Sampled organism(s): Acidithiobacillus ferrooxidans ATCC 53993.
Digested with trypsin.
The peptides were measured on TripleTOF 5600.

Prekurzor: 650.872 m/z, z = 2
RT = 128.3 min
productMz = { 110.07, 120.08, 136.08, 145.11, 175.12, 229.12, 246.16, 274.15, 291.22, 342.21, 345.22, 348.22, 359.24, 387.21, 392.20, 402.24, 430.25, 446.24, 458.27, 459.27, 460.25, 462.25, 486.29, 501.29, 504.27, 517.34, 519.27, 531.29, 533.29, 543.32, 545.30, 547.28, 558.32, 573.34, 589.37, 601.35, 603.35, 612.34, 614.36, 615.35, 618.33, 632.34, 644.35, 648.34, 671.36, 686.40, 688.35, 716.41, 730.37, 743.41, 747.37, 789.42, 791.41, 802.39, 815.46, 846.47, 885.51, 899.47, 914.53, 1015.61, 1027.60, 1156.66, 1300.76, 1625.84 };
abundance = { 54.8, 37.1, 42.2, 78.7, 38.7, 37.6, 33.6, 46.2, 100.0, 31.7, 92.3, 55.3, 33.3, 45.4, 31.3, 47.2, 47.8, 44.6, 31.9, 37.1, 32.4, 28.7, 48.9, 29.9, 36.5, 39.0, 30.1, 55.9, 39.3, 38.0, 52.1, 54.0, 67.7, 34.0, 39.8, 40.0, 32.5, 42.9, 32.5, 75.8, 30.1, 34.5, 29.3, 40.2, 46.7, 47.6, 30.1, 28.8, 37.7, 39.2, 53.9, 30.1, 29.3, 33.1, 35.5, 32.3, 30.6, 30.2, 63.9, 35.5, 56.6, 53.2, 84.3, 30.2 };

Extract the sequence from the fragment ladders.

The precursor ion (m/z 650.872, charge 2+) has a neutral mass of 1299.729 Da.

y series, reading in from the C-terminus, initial value water plus a proton (19.018):
y1 175.12: +156.10 = R
y 460.25: +285.13 = a gap, perhaps E + R, or V + W
y 573.34: +113.09 = L/I
y 815.46: +242.12 = a gap, perhaps E + L/I, or N + Q
y 914.53: +99.07 = V
Step from the last y ion to MH+: 386.21 = a gap, perhaps N + Q, after taking off the terminal +144.10

In the b series, reading runs from the N-terminus and begins at a proton (1.007):
b1 274.15: +273.14 = E with the terminal +144.10
b 615.35: +341.20 = a stretch of undetermined residues

Across the two ladders, b 274.15 to the complement of y 914.53: 113.06 = L/I
Across the two ladders, b 615.35 to the complement of y 815.46: 129.07 = E
Across the two ladders, b 615.35 to the complement of y 573.34: 113.05 = L/I

These steps get as far as [iTRAQ4plex]-ELVELL<285.13>R, leaving the gaps open. Mass does not tell L from I, so L stands for either.

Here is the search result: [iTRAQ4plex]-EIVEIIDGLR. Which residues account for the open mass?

The gap of 285.13 is DGL, calculated 285.132.
Total: 1299.752 Da calculated, 1299.729 Da from the precursor.

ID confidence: 99%
Marked peaks: 145.11 cleaved tag, 175.12 y1, 274.15 b1, 359.24 a2, 460.25 y4, 573.34 y5, 615.35 b4, 815.46 y7, 914.53 y8